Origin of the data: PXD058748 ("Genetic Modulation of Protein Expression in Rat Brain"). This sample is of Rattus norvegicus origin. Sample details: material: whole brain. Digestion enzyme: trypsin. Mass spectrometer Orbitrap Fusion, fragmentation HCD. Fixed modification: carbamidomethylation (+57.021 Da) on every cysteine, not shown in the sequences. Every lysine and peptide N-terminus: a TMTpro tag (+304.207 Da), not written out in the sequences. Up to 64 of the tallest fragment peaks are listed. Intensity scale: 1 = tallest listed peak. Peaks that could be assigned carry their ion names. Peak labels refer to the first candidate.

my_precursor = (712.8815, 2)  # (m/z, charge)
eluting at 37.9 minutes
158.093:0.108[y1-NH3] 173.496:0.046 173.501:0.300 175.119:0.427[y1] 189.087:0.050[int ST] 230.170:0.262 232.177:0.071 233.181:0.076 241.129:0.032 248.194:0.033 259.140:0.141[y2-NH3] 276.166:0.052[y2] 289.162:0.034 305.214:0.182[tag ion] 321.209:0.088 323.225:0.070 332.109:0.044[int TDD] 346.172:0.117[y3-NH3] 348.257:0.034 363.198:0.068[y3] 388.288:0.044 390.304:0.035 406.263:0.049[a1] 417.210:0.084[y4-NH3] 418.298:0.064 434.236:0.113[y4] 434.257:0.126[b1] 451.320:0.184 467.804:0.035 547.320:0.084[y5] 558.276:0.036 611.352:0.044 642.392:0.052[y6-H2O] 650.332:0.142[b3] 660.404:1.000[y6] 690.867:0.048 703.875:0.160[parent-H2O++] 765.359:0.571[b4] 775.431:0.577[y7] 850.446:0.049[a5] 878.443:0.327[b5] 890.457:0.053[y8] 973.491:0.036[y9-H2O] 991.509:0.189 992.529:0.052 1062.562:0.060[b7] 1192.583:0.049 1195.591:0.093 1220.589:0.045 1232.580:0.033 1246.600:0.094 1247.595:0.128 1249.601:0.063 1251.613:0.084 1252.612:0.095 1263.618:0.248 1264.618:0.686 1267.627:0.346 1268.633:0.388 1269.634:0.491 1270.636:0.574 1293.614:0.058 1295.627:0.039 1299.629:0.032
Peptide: ETDDILASTR (prob. 0.99)
Precursor error: +0.4 ppm; Protein match: Zinc transporter ZIP12 (Slc39a12, A0ABK0LAK9); Species: Rattus norvegicus; Neutral mass: 1423.748 Da; Order not shown by the fragments: none